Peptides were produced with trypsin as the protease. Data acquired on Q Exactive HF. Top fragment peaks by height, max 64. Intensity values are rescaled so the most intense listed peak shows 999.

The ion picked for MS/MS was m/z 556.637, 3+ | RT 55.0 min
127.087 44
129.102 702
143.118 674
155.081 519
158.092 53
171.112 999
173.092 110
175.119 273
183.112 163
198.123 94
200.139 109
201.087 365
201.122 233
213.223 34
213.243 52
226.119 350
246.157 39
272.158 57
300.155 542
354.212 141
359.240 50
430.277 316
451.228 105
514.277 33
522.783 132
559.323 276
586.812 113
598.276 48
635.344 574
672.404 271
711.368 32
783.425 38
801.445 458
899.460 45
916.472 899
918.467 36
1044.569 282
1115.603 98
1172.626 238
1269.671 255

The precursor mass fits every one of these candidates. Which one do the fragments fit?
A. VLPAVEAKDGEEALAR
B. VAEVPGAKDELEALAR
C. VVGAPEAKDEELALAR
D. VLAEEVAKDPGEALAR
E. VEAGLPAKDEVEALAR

Answer: B
The b and y ions that match come to 5 for A, 17 for B, 10 for C, 6 for D and 6 for E.

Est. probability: 0.99
Fragment assignments:
internal-PG-CO 127.09
a2+ 143.12
internal-PG 155.08
y1-NH3+ 158.09
b2+ 171.11
internal-AE-CO 173.09
y1+ 175.12
internal-AK 200.14
internal-AE 201.09
internal-PGA 226.12
y2+ 246.16
a3+ 272.16
b3+ 300.16
internal-PGAK 354.21
y3+ 359.24
y4+ 430.28
y9-NH3++ 514.28
y9++ 522.78
y5+ 559.32
y11++ 586.81
y12++ 635.34
y6+ 672.40
y7+ 801.45
y8+ 916.47
y9+ 1044.57
y10+ 1115.60
y11+ 1172.63
y12+ 1269.67